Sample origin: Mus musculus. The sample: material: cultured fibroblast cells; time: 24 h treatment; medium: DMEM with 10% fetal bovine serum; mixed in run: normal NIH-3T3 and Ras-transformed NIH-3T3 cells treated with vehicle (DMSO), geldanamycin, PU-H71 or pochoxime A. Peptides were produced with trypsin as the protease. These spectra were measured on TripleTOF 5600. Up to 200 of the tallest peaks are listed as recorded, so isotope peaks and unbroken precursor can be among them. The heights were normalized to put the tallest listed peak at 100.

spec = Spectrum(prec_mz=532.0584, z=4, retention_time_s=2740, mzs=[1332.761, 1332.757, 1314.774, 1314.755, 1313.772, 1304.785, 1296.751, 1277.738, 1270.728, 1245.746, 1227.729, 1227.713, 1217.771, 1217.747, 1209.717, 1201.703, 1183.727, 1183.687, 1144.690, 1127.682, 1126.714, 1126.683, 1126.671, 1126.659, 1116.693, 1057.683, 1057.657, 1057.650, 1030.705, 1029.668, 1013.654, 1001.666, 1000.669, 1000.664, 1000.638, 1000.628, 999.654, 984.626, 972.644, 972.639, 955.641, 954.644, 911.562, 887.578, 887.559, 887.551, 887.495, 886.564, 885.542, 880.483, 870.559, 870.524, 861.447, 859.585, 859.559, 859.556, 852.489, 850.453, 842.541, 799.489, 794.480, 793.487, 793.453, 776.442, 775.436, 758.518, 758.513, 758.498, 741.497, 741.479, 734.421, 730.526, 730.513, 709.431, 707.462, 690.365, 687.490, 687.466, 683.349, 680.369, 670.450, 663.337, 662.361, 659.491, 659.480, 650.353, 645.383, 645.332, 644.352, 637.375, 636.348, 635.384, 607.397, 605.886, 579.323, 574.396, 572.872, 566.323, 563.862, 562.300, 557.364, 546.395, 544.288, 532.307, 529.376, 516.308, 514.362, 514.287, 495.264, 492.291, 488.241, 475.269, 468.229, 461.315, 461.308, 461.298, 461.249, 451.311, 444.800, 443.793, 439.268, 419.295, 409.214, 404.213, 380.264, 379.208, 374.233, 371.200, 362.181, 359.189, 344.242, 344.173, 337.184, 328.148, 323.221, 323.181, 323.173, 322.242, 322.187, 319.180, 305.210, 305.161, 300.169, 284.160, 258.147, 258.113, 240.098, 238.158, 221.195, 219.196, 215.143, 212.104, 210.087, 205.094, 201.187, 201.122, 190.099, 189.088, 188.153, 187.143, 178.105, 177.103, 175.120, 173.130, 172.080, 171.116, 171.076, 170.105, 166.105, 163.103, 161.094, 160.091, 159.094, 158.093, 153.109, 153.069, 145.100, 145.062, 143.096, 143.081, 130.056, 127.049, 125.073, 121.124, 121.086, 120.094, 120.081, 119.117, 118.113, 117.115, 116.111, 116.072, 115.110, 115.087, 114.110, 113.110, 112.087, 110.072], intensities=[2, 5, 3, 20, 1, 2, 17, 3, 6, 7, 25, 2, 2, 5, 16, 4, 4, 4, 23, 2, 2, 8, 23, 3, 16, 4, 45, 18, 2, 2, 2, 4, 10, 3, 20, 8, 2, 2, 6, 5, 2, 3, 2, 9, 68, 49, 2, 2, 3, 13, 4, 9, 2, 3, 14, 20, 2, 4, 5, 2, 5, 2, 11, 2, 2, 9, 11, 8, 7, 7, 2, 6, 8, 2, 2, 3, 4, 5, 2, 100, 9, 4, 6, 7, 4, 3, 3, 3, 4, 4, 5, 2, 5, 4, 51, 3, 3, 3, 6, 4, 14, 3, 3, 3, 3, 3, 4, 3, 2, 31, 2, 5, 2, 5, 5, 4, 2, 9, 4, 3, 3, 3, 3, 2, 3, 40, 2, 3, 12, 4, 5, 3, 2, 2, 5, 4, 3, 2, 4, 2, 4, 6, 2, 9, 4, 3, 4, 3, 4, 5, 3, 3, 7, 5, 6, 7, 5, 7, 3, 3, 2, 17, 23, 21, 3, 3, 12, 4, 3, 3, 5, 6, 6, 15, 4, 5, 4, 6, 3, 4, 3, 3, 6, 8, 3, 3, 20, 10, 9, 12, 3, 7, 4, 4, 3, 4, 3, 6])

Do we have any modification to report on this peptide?
Yes. To report: an iTRAQ 8-plex tag on the N-terminus.

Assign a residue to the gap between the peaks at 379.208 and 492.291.
The gap amounts to 113.083; the matching residue is leucine or isoleucine (L/I) at residue mass 113.084.

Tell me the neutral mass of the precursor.
From (m/z − 1.00728) × 4 we get 2124.204 Da.

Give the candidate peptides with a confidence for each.
(itraq8)-RLIAELGSTSITSLGFR (99%)

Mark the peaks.
112.09 Imm-R-NH3, 113.11 reporter ion, 114.11 reporter ion, 115.11 reporter ion, 116.11 reporter ion, 117.12 reporter ion, 118.11 reporter ion, 119.12 reporter ion, 158.09 y1-NH3, 171.08 int ST-H2O, 172.08 int ST-H2O iso1, 173.13 int SI-CO, 175.12 y1, 189.09 int ST, 201.12 int SI, 305.16 y2-NH3, 305.21 intact tag, 322.19 y2, 344.24 b3²⁺, 359.19 int LGST, 362.18 y3-NH3, 379.21 y3, 461.32 b1, 475.27 y4-NH3, 492.29 y4, 546.40 a2, 557.36 b2-NH3, 562.30 y5-NH3, 574.40 b2, 579.32 y5, 659.49 a3, 662.36 y6-H2O, 663.34 y6-NH3, 670.45 b3-NH3, 680.37 y6, 687.49 b3, 730.53 a4, 741.50 b4-NH3, 758.52 b4, 775.44 y7-H2O, 776.44 y7-NH3, 793.45 y7, 859.56 a5, 870.52 b5-NH3, 880.48 y8, 887.56 b5, 972.64 a6, 1000.64 b6, 1029.67 a7, 1057.66 b7, 1116.69 a8, 1126.68 b8-H2O, 1127.68 b8-H2O iso1, 1144.69 b8, 1217.75 a9, 1227.73 b9-H2O, 1245.75 b9, 1304.79 a10, 1314.76 b10-H2O, 1332.76 b10

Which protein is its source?
Protein FAM3C (Fam3c, Q91VU0), residues 163 to 179.